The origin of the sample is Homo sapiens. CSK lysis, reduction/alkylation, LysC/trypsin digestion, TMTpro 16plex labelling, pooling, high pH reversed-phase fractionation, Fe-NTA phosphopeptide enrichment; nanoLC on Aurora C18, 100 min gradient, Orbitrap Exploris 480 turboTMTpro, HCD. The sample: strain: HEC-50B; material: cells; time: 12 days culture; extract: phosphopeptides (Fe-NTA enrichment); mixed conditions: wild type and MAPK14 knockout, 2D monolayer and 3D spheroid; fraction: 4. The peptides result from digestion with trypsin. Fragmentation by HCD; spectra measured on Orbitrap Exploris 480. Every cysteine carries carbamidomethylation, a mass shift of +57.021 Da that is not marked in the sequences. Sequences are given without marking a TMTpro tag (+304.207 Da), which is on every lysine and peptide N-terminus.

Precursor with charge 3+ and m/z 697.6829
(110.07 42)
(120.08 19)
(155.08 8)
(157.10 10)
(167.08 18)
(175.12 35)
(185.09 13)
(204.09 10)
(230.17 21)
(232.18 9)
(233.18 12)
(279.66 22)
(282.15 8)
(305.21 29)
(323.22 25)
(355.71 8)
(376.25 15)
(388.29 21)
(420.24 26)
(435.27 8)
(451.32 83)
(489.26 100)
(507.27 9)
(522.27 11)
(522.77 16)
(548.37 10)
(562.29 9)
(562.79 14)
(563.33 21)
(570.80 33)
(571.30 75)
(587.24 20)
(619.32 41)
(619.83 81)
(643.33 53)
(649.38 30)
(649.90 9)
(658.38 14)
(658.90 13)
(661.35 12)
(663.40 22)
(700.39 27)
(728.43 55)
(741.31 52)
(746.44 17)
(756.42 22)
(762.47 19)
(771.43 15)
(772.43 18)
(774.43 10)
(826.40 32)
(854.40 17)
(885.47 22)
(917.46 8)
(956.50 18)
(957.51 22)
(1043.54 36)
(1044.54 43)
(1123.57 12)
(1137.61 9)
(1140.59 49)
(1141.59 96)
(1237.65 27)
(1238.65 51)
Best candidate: DS[+79.9663]PGIPPSANAHQLFR, secure, 99%
Error: -0.1 ppm | Intensity explained: 52% | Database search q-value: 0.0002 | Organism: Homo sapiens | Observed mass: 2090.027 Da
Peaks accounted for: [(110.07, "imm(H)"), (120.08, "imm(F)"), (155.08, "int(PG)"), (157.10, "int(PS-CO)"), (167.08, "int(PS-H2O)"), (175.12, "y1+"), (185.09, "int(PS)"), (282.15, "int(PPS)"), (305.21, "tag ion"), (420.24, "b1+"), (435.27, "y3+"), (489.26, "b2-H3PO4+"), (522.27, "y9++"), (563.33, "y4+"), (570.80, "y10++"), (587.24, "b2+"), (619.32, "y11++"), (643.33, "b4-H3PO4+"), (700.39, "y5+"), (741.31, "b4+"), (756.42, "b5-H3PO4+"), (771.43, "y6+"), (826.40, "a5+"), (854.40, "b5+"), (885.47, "y7+"), (956.50, "y8+"), (957.51, "y8+ M+1"), (1043.54, "y9+"), (1044.54, "y9+ M+1"), (1123.57, "y10-NH3+"), (1140.59, "y10+"), (1237.65, "y11+")]